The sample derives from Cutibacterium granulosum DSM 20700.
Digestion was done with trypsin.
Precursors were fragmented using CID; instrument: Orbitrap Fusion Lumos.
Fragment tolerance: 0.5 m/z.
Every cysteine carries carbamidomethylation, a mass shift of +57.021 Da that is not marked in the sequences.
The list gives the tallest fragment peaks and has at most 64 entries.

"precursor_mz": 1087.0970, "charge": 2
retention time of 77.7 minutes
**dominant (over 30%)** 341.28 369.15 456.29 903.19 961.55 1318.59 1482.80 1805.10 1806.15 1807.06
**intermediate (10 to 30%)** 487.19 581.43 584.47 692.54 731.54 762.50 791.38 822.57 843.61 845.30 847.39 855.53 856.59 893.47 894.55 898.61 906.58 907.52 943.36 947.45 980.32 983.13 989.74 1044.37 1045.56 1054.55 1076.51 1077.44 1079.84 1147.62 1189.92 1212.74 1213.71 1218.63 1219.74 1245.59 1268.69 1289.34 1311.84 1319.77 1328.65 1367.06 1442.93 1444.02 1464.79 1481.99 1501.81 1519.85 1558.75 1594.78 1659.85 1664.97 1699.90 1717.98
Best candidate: PTGIPLLYELDDDFKPVIK
Chance of being right: 99%
PTMs: none | Theoretical neutral mass: 2172.1718 Da | Backbone bonds with an ion: 9 of 18 | Source protein: 2,3-bisphosphoglycerate-dependent phosphoglycerate mutase (gpmA, A0A9X5LT31) | Residues whose order the peaks leave open: P1-I4, P5-L6, E9-L10, P16-K19
Interpreted peaks:
m/z 341.28: y3-H2O
m/z 369.15: b4
m/z 456.29: y4
m/z 584.47: y5
m/z 692.54: b7
m/z 731.54: y6
m/z 855.53: b8
m/z 903.19: y15²⁺
m/z 961.55: y8
m/z 1076.51: y9
m/z 1212.74: b11
m/z 1318.59: y11
m/z 1319.77: y11 13C
m/z 1464.79: y12-NH3
m/z 1481.99: y12
m/z 1594.78: y13
m/z 1699.90: b15-H2O
m/z 1717.98: b15
m/z 1805.10: y15